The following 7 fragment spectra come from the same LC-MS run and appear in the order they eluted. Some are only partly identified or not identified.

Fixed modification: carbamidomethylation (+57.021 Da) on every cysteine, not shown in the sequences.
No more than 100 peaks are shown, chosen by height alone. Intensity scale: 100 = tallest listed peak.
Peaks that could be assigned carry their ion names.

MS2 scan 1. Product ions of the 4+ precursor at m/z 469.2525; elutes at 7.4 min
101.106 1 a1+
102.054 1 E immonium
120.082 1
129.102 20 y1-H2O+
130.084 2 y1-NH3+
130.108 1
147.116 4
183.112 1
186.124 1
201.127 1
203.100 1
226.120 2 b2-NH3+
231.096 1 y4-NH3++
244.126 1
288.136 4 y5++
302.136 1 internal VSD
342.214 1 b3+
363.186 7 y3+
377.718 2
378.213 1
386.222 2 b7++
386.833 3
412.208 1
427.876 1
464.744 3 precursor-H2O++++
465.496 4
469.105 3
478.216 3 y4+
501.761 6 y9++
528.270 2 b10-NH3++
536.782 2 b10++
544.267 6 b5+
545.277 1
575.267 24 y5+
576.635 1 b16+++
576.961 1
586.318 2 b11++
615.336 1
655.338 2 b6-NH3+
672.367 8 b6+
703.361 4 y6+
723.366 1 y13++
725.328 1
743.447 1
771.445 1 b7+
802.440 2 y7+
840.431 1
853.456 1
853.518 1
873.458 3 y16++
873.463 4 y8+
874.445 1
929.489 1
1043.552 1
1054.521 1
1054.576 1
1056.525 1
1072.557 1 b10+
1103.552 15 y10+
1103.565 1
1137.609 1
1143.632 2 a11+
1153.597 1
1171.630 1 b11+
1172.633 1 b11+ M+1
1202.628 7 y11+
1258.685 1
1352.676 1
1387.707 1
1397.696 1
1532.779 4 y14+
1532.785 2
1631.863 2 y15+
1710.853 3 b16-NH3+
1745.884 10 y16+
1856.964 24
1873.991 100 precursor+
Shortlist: {"KNVSDKVTEAVKPDSEK": "99%"}
Elemental formula: C79H136N22O30; Observed mass: 1872.981 Da; Order not shown by the fragments: S15-E16

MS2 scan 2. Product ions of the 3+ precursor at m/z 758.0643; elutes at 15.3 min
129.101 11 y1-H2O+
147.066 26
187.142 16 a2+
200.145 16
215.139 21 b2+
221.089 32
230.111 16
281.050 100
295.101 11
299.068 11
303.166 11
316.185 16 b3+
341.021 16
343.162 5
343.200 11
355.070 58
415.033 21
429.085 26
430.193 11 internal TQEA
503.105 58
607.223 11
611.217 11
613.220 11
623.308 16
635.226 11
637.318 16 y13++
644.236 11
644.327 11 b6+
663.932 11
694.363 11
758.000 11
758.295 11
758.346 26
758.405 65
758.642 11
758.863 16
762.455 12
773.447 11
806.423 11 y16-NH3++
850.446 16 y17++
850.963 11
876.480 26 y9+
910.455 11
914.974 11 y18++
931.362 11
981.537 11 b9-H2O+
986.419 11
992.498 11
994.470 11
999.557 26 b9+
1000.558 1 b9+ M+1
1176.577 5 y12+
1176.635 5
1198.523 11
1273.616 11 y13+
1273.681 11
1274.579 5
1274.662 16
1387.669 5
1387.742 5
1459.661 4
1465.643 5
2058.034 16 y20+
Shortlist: {"TLTQEANKLPANDNSGASVTLK": "90%"}
Elemental formula: C95H162N28O36; Observed mass: 2271.171 Da; Order not shown by the fragments: T1-L2, N7-L9, A11-D13, N14-K22

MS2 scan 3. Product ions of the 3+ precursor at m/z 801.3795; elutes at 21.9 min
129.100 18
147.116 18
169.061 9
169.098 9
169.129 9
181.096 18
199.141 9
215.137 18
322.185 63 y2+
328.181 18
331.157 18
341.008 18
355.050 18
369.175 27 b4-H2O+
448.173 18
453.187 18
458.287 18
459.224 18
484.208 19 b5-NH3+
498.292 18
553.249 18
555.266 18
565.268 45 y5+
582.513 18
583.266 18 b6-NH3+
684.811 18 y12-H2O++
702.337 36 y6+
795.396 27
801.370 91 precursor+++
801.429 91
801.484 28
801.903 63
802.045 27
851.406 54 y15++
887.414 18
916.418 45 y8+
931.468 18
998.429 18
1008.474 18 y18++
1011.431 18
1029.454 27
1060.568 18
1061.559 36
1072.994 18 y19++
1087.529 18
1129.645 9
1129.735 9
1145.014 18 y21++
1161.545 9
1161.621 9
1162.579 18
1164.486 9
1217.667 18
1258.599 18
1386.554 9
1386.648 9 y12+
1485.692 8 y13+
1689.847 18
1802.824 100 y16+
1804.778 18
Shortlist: {"LGSENVTTDVEQNVDVHGADFR": "99%"}
Elemental formula: C100H156N30O39; Observed mass: 2401.117 Da; Order not shown by the fragments: G2-S3, N5-V6, T8-D9, E11-V14, D15-V16, G18-D20, F21-R22

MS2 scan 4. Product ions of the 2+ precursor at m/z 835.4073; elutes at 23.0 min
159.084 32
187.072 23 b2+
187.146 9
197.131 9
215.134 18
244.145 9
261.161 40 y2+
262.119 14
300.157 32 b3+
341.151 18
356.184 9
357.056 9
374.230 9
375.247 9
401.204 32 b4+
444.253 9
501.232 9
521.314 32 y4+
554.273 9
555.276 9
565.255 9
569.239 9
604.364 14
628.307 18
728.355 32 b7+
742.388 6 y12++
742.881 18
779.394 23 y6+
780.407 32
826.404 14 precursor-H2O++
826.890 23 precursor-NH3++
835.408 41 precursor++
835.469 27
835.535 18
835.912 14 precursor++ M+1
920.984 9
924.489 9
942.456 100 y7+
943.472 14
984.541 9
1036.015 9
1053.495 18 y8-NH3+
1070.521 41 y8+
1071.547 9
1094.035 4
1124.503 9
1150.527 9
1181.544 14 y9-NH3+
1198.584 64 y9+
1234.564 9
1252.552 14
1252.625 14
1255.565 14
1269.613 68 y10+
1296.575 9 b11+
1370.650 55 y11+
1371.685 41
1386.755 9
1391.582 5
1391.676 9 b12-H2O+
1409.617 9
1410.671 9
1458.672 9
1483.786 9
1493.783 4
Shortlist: {"GELTAQQYEEFINK": "99%"}
Elemental formula: C74H112N18O26; Observed mass: 1668.800 Da; Order not shown by the fragments: G1-E2, N13-K14

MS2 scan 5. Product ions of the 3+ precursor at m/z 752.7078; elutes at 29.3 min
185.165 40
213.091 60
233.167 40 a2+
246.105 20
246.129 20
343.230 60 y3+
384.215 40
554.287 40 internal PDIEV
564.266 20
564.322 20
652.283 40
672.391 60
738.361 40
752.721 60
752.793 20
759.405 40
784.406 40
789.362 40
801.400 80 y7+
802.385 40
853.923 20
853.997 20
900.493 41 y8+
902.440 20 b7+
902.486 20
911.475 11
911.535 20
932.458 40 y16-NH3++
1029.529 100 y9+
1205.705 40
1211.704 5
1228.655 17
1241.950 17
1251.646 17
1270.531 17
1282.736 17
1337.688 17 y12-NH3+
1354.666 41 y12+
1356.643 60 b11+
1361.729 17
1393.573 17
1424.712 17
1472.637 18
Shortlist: {"FIDSYLYPDIEVENSQPVK": "90%"}
Elemental formula: C104H154N22O34; Observed mass: 2255.102 Da; Order not shown by the fragments: F1-Y7, P8-I10, E13-Q16, P17-K19

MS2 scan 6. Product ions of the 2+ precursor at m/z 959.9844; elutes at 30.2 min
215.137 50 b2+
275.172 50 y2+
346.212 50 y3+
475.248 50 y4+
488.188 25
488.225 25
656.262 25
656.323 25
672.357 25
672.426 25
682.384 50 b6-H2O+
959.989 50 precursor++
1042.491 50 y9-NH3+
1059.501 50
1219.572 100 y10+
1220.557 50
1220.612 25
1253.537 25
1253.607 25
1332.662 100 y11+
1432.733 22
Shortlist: {"TLLCVLCQDDLIEAQK": "90%"}
Elemental formula: C81H139N21O28S2; Observed mass: 1917.954 Da; Order not shown by the fragments: T1-L2, L3-V5, C7-I12, Q15-K16

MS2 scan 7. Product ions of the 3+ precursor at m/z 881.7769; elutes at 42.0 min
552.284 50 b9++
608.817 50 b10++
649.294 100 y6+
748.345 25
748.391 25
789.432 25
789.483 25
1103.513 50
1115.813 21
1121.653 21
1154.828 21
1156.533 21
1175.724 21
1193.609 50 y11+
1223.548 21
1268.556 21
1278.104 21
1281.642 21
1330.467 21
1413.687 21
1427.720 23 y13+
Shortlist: {"HNIHCNLTLLFSFVQAVACAEAK": "60%"}
Observed mass: 2642.309 Da

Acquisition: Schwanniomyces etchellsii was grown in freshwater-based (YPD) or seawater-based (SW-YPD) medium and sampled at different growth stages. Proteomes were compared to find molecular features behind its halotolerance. Experimental condition: organism: Schwanniomyces etchellsii; strain: CECT 11406; material: yeast cells. The protein sample was treated with trypsin for digestion. MS/MS acquired on TripleTOF 6600+.